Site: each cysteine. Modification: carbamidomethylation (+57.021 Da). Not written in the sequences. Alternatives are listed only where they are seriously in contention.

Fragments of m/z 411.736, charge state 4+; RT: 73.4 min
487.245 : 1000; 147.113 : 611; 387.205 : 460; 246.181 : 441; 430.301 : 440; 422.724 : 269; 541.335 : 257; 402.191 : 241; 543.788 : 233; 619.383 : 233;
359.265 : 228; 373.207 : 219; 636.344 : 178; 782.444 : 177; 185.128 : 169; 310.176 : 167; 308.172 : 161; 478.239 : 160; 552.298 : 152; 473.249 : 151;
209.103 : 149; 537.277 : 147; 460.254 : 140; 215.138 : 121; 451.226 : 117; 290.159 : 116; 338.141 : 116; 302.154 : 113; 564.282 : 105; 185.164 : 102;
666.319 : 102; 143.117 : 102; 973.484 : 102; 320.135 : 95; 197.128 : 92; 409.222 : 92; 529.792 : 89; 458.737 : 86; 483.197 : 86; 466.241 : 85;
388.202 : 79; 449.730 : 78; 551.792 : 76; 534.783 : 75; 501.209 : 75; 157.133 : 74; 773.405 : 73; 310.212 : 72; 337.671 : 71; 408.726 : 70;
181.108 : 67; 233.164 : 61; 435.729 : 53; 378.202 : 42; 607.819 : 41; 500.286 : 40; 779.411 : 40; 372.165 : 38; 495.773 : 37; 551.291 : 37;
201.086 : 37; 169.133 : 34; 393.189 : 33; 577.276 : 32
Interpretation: GIHTQVHAELQALVK [near certain, 99%]
Modified residues: none; Calculated mass: 1642.9155 Da; Intensity explained: 63%; Cleavages seen: 12 of 14; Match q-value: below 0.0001; Measured neutral mass: 1642.915 Da
Peak labels: 147.113 (y1); 246.181 (y2); 359.265 (y3); 430.301 (y4); 308.172 (b3); 409.222 (b4); 537.277 (b5); 636.344 (b6); 773.405 (b7); 387.205 (b7^2); 422.724 (b8^2); 973.484 (b9); 487.245 (b9^2); 543.788 (b10^2); 607.819 (b11^2); 541.335 (y5-NH3); 290.159 (b3-H2O); 378.202 (b7-H2O^2); 478.239 (b9-H2O^2); 534.783 (b10-H2O^2); 143.117 (a2); 157.133 (AL-CO internal); 181.108 (HA-CO internal); 185.128 (AL internal); 201.086 (AE internal); 209.103 (HA internal); 451.226 (HAEL internal); 466.241 (HTQV internal)

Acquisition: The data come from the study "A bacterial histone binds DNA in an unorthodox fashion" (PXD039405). Sample conditions: organism: Bdellovibrio bacteriovorus; material: cells; extract: whole cell extract; method: Q Exactive, HCD, 120 min gradient. Proteins were cut into peptides with trypsin. The data were collected using HCD fragmentation.